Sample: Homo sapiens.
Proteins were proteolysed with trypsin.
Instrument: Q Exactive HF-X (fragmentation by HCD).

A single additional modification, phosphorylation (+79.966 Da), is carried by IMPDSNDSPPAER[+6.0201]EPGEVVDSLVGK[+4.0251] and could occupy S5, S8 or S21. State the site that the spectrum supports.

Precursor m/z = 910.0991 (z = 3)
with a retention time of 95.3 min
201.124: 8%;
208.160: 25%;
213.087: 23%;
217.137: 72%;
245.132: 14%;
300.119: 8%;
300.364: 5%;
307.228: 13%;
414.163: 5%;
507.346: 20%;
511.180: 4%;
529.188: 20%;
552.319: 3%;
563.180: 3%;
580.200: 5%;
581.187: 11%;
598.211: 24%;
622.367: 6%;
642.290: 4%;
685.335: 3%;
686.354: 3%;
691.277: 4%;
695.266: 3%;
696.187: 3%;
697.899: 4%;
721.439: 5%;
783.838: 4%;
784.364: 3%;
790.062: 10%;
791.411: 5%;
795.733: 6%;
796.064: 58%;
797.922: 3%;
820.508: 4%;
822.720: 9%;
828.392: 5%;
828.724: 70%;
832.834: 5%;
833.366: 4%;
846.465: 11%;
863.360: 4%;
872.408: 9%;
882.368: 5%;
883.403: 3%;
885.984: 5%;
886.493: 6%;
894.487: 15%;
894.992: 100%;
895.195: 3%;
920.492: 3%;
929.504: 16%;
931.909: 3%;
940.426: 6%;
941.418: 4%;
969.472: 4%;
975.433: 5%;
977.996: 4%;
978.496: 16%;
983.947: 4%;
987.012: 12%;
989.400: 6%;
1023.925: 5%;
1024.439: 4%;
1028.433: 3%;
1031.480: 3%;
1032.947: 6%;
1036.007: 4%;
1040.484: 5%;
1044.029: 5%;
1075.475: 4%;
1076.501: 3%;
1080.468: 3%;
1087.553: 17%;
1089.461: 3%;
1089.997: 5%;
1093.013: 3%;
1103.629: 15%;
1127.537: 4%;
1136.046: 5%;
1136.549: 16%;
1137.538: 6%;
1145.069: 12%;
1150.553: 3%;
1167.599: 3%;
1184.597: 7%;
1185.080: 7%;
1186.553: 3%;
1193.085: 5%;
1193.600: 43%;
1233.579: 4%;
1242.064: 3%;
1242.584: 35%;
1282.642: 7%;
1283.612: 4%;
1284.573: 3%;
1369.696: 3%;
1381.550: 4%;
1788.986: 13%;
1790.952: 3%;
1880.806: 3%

What is seen for y18^2 at 978.496 and y19^2 at 1036.007 fits S8 and does not fit S5. Ion evidence (y5 at 507.346, y17^2 at 894.992 and y11 at 1103.629) fits S8, not S21. S8 carries the modification: IMPDSNDS[+79.9663]PPAER[+6.0201]EPGEVVDSLVGK[+4.0251].

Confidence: high
Labelled peaks: y2 = 208.160 | y3 = 307.228 | y5 = 507.346 | y6 = 622.367 | y7 = 721.439 | y8 = 820.508 | y11 = 1103.629 | y11^2 = 552.319 | y13^2 = 697.899 | y16^2 = 846.465 | y17 = 1788.986 | y17^2 = 894.992 | y18^2 = 978.496 | y19^2 = 1036.007 | y21^2 = 1136.549 | y23^2 = 1242.584 | y23^3 = 828.724 | y24^3 = 872.408 | b2 = 245.132 | y17-H2O^2 = 885.984 | y18-H3PO4^2 = 929.504 | y19-H3PO4^2 = 987.012 | y20-H3PO4^2 = 1044.029 | y21-H3PO4^2 = 1087.553 | y21-H2O^2 = 1127.537 | y22-H3PO4^2 = 1145.069 | y23-H3PO4^2 = 1193.600 | y23-H2O^2 = 1233.579 | a2 = 217.137 | SL internal = 201.124 | PD internal = 213.087 | PDS internal = 300.119 | PDSN internal = 414.163 | PDSND internal = 529.188 | PPAER[+6.0201]E internal = 686.354 | PDSNDS[+79.9663] internal = 696.187 | y17-H2O^2 isotope = 886.493